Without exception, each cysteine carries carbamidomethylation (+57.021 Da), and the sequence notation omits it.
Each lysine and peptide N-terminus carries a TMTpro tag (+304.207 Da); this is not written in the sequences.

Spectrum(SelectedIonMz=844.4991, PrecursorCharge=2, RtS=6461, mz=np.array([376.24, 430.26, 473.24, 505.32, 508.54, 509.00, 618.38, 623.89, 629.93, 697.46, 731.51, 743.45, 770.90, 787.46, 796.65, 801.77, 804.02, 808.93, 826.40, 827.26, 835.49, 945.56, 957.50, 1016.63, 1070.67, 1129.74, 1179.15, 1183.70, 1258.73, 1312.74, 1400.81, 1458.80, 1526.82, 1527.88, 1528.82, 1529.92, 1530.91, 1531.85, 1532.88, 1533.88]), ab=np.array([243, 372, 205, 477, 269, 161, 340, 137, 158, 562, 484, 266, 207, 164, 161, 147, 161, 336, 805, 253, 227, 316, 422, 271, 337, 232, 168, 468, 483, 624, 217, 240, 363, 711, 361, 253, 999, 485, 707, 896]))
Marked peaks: 430.26 [y4] | 743.45 [y7 +ALE] | 957.50 [y9 +DV] | 1070.67 [y10 +L] | 1183.70 [y11 +L] | 1312.74 [y12 +E] | 376.24 [b1 +A] | 505.32 [b2 +E] | 618.38 [b3 +L] | 731.51 [b4 +L] | 945.56 [b6 +DV] | 1016.63 [b7 +A] | 1129.74 [b8 +L] | 1258.73 [b9 +E] | 1400.81 [b11 +AA] | 835.49 [p-H2O++]
Possible peptides:
1. AELLDVALEAALR (confidence 99%)
PTMs: only the fixed ones; Calculated monoisotopic mass: 1686.9841 Da; Explained intensity: 39%; Protein match: Inositol-1-monophosphatase (KY5_5989, A0A291QHL1); Protein positions: 21-33; Protein's organism: Streptomyces formicae; Neutral mass: 1686.984 Da; Order not shown by the fragments: D5-V6, L12-R13

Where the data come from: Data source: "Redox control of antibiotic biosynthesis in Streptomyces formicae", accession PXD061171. The analysed material came from Streptomyces formicae. Protease: trypsin. The mass spectrometer used was Orbitrap Eclipse, with CID as the fragmentation method. Fragments were measured at unit resolution, so match them within 0.5 m/z.